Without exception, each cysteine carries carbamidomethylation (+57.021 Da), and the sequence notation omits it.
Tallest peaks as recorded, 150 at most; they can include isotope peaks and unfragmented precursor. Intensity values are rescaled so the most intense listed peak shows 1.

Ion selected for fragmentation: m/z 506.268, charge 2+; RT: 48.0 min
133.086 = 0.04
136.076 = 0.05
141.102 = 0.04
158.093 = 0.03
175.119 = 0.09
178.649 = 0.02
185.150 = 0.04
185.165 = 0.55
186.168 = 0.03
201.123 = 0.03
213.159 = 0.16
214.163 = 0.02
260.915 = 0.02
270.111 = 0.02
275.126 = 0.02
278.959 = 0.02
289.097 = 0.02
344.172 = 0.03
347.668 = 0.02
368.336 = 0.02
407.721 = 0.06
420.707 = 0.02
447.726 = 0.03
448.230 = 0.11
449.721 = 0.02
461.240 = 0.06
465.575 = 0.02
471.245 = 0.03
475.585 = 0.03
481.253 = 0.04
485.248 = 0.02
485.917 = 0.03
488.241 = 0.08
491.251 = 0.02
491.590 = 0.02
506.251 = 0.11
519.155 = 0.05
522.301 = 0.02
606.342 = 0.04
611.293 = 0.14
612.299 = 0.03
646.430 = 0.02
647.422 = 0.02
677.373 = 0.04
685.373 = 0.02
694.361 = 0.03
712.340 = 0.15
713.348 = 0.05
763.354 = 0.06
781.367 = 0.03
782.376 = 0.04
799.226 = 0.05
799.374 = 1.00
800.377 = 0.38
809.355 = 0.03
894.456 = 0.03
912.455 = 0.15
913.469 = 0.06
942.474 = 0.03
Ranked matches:
1. VLSTYSWR: 99%
Calculated mass: 1010.5185 Da
Share of listed intensity explained: 70%
Bonds covered: 6 of 7
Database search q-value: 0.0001
Protein's organism: Mus musculus
Neutral mass: 1010.521 Da
Peak labels:
ion	m/z
imm. Y	136.076
y1-NH3	158.093
y1	175.119
a2	185.165
a2 iso1	186.168
int. LS	201.123
b2	213.159
b2 iso1	214.163
y2-NH3	344.172
y5-H2O^2+	347.668
y7-H2O^2+	447.726
y3	448.230
y4	611.293
y4 iso1	612.299
y5	712.340
y5 iso1	713.348
y6-H2O	781.367
y6	799.374
y6 iso1	800.377
y7	912.455

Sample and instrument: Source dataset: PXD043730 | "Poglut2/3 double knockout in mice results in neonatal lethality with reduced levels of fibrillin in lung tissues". The sample was sourced from Mus musculus. Peptides were produced with trypsin as the protease. Precursors were fragmented using HCD; instrument: Q Exactive.